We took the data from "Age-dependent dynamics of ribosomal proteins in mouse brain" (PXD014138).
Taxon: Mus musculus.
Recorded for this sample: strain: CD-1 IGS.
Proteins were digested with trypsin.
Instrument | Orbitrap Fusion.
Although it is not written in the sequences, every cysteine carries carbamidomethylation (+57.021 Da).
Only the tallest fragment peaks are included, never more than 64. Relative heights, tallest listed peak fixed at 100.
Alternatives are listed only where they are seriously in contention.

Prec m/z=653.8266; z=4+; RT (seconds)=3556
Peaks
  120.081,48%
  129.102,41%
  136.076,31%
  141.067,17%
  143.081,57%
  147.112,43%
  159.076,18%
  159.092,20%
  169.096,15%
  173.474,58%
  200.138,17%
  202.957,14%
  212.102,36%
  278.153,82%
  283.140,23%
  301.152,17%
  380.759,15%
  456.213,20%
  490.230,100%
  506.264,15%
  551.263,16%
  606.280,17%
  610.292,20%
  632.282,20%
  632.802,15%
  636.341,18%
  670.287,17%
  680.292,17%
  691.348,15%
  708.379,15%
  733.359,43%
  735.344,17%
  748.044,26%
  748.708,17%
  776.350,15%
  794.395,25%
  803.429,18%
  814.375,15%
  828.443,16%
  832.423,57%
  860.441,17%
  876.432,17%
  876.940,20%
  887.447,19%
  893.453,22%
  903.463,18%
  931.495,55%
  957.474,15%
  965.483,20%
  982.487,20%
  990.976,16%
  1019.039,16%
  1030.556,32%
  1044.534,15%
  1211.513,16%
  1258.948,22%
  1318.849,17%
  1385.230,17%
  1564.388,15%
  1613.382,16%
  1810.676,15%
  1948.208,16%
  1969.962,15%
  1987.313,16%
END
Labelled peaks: y1 +K 147.11, y2 +M 278.15, y4 +PD 490.23, y6 +KD 733.36, y7 +V 832.42, y8 +V 931.50, y9 +V 1030.56, b2 +AA 143.08, b4 +GT 301.15, y1-H2O 129.10, y15-H2O++ 887.45, b4-H2O 283.14, F immonium 120.08, W immonium 159.09
Match: AAGTAPSGAHTEPWTFVVVKDPDMK
Conf.: 90%
Alternative assignments: none found
PTMs: none | Chemical formula: C117H178N30O36S | Calculated mass: 2611.2741 Da | Mass error: +1.2 ppm | Intensity explained: 41% | Backbone bonds with an ion: 9 of 24 | Taxon: Mus musculus | Neutral mass: 2611.277 Da | Residues the ladder does not order: G3-T4, A5-F16, K20-D21, P22-D23